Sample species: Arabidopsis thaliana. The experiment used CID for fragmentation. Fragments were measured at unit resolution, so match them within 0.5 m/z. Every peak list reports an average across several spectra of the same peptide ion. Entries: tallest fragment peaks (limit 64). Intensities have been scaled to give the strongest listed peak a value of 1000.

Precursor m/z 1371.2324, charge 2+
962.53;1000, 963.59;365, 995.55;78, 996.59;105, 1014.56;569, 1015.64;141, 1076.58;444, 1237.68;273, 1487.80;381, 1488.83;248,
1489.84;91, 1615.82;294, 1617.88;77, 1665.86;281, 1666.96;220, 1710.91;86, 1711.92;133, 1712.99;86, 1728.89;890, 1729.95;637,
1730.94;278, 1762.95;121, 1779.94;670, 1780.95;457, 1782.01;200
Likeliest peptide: (+304.21)-LMNIADNPTNVQLPGMYNK(+304.21) (strong, 90%)
Calculated mass: 2740.4502 Da
Share of listed intensity explained: 83%
Cleavages seen: 5 of 18
From protein: Ribulose bisphosphate carboxylase/oxygenase activase, chloroplastic (RCA, P10896)
Position in protein: 254-272
Residues the ladder does not order: L1-D6, P8-V11, P14-K19
Ions assigned: 962.53 = b6; 963.59 = b6 isotope; 995.55 = y6-H2O; 996.59 = y6-NH3; 1076.58 = b7; 1237.68 = y8-NH3; 1487.80 = b11; 1488.83 = b11 isotope; 1615.82 = b12; 1665.86 = y12; 1666.96 = y12 isotope; 1710.91 = b13-H2O; 1711.92 = b13-NH3; 1712.99 = b13-NH3 isotope; 1728.89 = b13; 1729.95 = b13 isotope; 1762.95 = y13-NH3; 1779.94 = y13; 1780.95 = y13 isotope